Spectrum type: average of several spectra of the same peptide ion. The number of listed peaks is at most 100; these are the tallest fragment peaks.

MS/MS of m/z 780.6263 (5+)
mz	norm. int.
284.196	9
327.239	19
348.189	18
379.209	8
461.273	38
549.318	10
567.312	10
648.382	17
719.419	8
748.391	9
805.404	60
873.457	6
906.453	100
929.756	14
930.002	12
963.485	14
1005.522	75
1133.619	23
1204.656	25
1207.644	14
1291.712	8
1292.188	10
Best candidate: IAAVLQHVNSNYDIDLFRTLIQAVAKVTGATDLSNK
Probability: 0.60
Alternatives: -
Fragment annotation: 906.453 -> y9 | 1005.522 -> y10 | 805.404 -> y8 | 461.273 -> y4 | 1204.656 -> y12 | 1133.619 -> y11 | 348.189 -> y3 | 567.312 -> y11++ | 748.391 -> y7 | 284.196 -> AVL internal | 379.209 -> LQH internal

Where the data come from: In terms of species, the sample is from Escherichia coli. Peptides were fragmented with HCD.